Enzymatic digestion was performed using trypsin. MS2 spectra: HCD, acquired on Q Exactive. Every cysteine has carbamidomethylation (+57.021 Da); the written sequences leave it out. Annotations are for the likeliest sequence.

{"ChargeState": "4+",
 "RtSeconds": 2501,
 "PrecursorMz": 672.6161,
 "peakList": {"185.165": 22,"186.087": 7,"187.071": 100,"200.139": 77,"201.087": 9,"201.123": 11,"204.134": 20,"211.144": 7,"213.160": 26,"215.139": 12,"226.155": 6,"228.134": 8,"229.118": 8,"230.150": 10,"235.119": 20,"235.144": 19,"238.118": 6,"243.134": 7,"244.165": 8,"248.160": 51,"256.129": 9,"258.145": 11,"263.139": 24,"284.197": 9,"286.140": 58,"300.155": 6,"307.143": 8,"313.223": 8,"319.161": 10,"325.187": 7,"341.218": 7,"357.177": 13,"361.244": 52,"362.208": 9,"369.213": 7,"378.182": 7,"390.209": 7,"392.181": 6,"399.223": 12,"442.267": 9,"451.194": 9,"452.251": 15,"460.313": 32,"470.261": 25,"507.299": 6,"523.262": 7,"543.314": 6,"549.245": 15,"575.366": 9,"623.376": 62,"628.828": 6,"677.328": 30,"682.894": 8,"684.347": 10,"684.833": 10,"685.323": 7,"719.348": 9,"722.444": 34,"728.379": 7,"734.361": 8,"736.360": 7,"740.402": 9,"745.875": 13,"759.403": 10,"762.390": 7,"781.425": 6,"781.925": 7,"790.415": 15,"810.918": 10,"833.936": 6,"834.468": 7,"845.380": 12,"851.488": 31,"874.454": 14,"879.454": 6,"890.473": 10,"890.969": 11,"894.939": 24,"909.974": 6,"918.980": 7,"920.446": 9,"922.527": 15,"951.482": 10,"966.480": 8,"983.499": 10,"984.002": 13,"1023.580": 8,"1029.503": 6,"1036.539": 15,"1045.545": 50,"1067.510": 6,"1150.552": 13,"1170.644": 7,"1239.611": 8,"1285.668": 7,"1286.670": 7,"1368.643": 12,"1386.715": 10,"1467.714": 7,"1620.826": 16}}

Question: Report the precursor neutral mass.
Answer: By the relation M = (m/z − 1.00728) × 4, M is 2686.435 Da.

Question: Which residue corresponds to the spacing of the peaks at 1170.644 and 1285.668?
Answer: Gap 115.024: asparagine (N) with deamidation, residue mass 115.027.

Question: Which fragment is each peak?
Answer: 248.160 (y2) | 361.244 (y3) | 460.313 (y4) | 623.376 (y5) | 722.444 (y6) | 851.488 (y7) | 922.527 (y8) | 1023.580 (y9) | 1170.644 (y10) | 1285.668 (y11) | 1386.715 (y12) | 762.390 (y13 2+) | 1620.826 (y14) | 810.918 (y14 2+) | 1045.545 (y19 2+) | 187.071 (b2) | 286.140 (b3) | 399.223 (b4) | 470.261 (b5) | 759.403 (b15 2+) | 918.980 (b18 2+) | 983.499 (b19 2+) | 230.150 (y2-H2O) | 1036.539 (y19-H2O 2+) | 452.251 (b5-H2O) | 874.454 (b17-H2O 2+) | 909.974 (b18-H2O 2+) | 258.145 (a3) | 442.267 (a5) | 185.165 (int. VL-CO) | 200.139 (int. AK) | 201.087 (int. AE) | 201.123 (int. Q(+0.98)V-CO) | 213.160 (int. VL) | 215.139 (int. TI) | 226.155 (int. KP) | 229.118 (int. Q(+0.98)V) | 235.119 (int. PH) | 235.144 (int. VY-CO) | 238.118 (int. PGT-H2O) | 256.129 (int. PGT) | 263.139 (int. VY) | 284.197 (int. VLA) | 300.155 (int. AEV) | 313.223 (int. LAK) | 362.208 (int. VYV) | 369.213 (int. PGTI) | 392.181 (int. EVY) | 451.194 (int. PHTN(+0.98)) | 984.002 (b19 2+ M+1) | 1286.670 (y11 M+1)

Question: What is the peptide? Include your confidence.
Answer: GQ(+0.98)VLAKPGTITPHTN(+0.98)FTAEVYVLTK
How sure: 0.95
Competing matches: -